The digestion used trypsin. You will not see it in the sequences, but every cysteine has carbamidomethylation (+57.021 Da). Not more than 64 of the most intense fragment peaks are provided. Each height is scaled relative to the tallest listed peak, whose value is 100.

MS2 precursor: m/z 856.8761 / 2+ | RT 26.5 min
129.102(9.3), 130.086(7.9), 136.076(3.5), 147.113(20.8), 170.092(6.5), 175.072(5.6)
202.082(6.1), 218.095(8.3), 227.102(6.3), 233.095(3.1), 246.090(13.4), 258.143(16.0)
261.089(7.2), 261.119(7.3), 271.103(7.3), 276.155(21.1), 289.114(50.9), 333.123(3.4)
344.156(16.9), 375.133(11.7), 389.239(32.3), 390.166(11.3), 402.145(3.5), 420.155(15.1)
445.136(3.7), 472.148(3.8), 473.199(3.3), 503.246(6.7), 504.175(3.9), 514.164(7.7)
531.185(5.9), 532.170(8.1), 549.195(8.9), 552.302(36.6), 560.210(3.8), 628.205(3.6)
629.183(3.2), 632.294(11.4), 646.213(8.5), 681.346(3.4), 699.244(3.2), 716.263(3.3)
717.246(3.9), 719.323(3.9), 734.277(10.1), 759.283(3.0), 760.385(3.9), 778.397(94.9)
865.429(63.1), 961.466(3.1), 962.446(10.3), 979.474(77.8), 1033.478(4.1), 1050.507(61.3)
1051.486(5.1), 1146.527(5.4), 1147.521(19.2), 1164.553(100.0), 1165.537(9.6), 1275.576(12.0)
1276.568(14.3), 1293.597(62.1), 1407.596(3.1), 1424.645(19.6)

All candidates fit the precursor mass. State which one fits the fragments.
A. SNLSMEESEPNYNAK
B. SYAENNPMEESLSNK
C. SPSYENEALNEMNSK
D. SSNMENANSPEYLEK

Option D.

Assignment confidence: 0.99
Assigned peaks:
129.102 → y1-H2O
130.086 → y1-NH3
136.076 → Y immonium
147.113 → y1
175.072 → b2
202.082 → internal-SN
218.095 → internal-NM-CO
227.102 → internal-PE
233.095 → internal-ME-CO
246.090 → internal-NM
258.143 → y2-H2O
261.089 → internal-ME
261.119 → a3
271.103 → b3-H2O
276.155 → y2
289.114 → b3
333.123 → internal-SNM
375.133 → internal-NME
389.239 → y3
390.166 → internal-PEY
402.145 → b4-H2O
420.155 → b4
531.185 → b5-H2O
532.170 → b5-NH3
549.195 → b5
552.302 → y4
632.294 → internal-PEYLE
646.213 → b6-NH3
681.346 → y5
716.263 → b7-H2O
717.246 → b7-NH3
734.277 → b7
760.385 → y6-H2O
778.397 → y6
865.429 → y7
961.466 → y8-H2O
962.446 → y8-NH3
979.474 → y8
1033.478 → y9-NH3
1050.507 → y9
1147.521 → y10-NH3
1164.553 → y10
1275.576 → y11-H2O
1276.568 → y11-NH3
1293.597 → y11
1407.596 → y12-NH3
1424.645 → y12